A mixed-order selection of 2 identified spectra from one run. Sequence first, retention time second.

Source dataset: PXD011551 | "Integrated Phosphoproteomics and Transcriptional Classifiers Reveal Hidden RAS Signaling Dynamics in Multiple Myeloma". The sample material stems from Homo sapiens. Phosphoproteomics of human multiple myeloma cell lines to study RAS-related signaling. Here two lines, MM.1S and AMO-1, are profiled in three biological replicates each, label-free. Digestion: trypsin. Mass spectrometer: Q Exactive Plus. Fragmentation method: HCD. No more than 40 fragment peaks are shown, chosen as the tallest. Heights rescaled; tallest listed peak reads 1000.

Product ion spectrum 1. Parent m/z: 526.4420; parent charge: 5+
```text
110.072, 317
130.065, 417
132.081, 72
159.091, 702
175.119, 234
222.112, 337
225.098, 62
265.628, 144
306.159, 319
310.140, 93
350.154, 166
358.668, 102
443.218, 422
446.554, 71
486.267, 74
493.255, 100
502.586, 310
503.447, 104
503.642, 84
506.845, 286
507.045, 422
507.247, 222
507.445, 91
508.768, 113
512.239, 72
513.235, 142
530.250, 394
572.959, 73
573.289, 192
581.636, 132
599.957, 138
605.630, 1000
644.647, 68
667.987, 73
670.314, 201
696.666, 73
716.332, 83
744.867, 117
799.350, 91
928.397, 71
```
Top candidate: RTLDS[+79.9663]DEERPRPAPPDWSHMR
Reliability: good, 95%
Annotated peaks: 110.072 = immonium H, 159.091 = immonium W, 175.119 = y1, 222.112 = y3++, 225.098 = internal SH, 265.628 = y4++, 306.159 = y2, 310.140 = y7+++, 350.154 = y5-NH3++, 358.668 = y5++, 443.218 = y3, 486.267 = b4, 506.845 = parent-H3PO4^5, 507.045 = parent-H3PO4^5 iso1, 507.247 = parent-H3PO4^5 iso2, 507.445 = parent-H3PO4^5 iso3, 512.239 = y4-H2O, 513.235 = y8++, 530.250 = y4, 670.314 = b6-H3PO4, 716.332 = y5, 799.350 = b7-H3PO4
Eluted at 125.5 min

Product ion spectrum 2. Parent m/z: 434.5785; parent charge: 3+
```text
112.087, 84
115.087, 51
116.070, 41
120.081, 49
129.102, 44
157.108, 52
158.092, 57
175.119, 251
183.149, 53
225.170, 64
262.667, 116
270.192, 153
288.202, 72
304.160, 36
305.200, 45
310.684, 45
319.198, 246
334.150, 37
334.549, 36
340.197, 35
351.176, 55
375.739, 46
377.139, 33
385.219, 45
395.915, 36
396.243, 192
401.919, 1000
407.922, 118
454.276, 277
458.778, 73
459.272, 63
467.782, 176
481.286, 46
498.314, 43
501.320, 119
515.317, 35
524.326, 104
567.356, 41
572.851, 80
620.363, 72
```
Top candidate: RLPNRIPS[+79.9663]LR
Reliability: firm, 99%
Annotated peaks: 112.087 = immonium R-NH3, 157.108 = y1-H2O, 158.092 = y1-NH3, 175.119 = y1, 270.192 = b2, 288.202 = y2, 310.684 = b5-NH3++, 319.198 = b5++, 375.739 = b6++, 401.919 = parent-H3PO4+++, 454.276 = y4-H3PO4, 458.778 = b8-H3PO4++, 467.782 = y8-H3PO4++, 481.286 = b4, 515.317 = b9-H3PO4++, 524.326 = y9-H3PO4++, 567.356 = y5-H3PO4, 620.363 = b5-NH3
Eluted at 113.6 min